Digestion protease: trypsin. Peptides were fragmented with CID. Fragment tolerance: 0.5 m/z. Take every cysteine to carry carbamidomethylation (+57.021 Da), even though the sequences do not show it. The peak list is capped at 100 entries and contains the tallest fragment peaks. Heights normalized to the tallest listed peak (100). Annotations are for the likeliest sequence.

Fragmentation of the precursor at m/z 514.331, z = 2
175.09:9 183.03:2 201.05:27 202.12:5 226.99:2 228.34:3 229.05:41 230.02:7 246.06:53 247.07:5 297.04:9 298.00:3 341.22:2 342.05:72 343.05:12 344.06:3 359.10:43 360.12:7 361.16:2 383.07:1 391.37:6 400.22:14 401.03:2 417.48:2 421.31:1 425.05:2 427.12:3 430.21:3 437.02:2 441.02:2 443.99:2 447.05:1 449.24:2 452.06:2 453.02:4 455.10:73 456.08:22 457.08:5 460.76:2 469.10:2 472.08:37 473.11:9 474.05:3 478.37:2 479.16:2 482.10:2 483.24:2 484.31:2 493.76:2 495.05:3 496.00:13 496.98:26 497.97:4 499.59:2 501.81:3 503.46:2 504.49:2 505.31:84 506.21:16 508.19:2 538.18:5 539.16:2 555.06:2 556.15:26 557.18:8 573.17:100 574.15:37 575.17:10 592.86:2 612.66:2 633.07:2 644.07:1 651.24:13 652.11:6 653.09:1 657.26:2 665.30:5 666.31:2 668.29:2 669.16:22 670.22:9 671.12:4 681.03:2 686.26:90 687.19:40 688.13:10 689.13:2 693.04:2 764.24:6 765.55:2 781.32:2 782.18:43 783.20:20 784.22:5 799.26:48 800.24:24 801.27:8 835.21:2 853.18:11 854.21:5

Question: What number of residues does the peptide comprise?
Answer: 9 residues.

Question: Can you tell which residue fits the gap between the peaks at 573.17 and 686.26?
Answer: Gap: 113.09 | Match: leucine or isoleucine (L/I) | Residue mass: 113.08

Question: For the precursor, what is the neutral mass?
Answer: (m/z − 1.00728) × 2 = 1026.647 Da.

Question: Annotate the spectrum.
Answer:
y1	175.09
y2	246.06
y3	359.10
y4	472.08
y5	573.17
y6	686.26
y7	799.26
y7 2+	400.22
b2	229.05
b3	342.05
b4	455.10
b5	556.15
b6	669.16
b7	782.18
b8	853.18
y6-H2O	668.29
b5-H2O	538.18
b6-H2O	651.24
b7-H2O	764.24
a2	201.05
precursor-H2O 2+	505.31
y3 13C	360.12
b4 13C	456.08
y4 13C	473.11
b5-H2O 13C	539.16
b5 13C	557.18
y5 13C	574.15
b6-H2O 13C	652.11
b6 13C	670.22
y6 13C	687.19
b7 13C	783.20
y7 13C	800.24
b8 13C	854.21

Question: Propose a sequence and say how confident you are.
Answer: DLLLTLLAR (prob. 0.99)